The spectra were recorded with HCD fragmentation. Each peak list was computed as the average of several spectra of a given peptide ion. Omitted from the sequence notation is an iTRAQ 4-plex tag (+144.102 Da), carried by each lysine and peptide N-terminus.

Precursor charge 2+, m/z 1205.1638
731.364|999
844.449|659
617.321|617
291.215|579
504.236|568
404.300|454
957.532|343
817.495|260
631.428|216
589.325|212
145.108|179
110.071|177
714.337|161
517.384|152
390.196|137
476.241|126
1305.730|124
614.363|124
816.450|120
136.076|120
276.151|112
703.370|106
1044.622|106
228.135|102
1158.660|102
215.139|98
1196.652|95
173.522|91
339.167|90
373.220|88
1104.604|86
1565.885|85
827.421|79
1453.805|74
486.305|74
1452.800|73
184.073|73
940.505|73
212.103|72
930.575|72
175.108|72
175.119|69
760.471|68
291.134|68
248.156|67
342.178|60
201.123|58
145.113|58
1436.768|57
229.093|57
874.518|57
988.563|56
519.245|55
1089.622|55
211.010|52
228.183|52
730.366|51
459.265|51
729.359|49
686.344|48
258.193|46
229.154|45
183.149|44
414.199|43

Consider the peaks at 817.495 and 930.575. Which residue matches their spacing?
The two peaks differ by 113.080; this matches leucine or isoleucine (L/I), residue mass 113.084.

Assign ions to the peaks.
m/z 291.215: y1
m/z 404.300: y2
m/z 517.384: y3
m/z 631.428: y4
m/z 760.471: y5
m/z 817.495: y6
m/z 930.575: y7
m/z 1044.622: y8
m/z 1158.660: y9
m/z 1305.730: y10
m/z 1452.800: y11
m/z 1565.885: y12
m/z 276.151: b1
m/z 390.196: b2
m/z 504.236: b3
m/z 617.321: b4
m/z 731.364: b5
m/z 844.449: b6
m/z 957.532: b7
m/z 1104.604: b8
m/z 714.337: b5-NH3
m/z 827.421: b6-NH3
m/z 940.505: b7-NH3
m/z 248.156: a1
m/z 476.241: a3
m/z 589.325: a4
m/z 703.370: a5
m/z 816.450: a6
m/z 1196.652: prec-NH3(2+)
m/z 228.135: internal-NL
m/z 229.093: internal-NN
m/z 342.178: internal-NNL
m/z 414.199: internal-NLGE
m/z 145.108: whole tag
m/z 1453.805: y11 isotope

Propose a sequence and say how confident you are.
1) MNNLNILFFNNLGENILK | 0.99

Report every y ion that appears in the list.
y1, y2, y3, y4, y5, y6, y7, y8, y9, y10, y11 and y12.

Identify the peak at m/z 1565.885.
The peak at m/z 1565.885 comes from y12, that is, the last 12 residues (LFFNNLGENILK), charge 1+.

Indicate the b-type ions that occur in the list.
b1, b2, b3, b4, b5, b6, b7 and b8.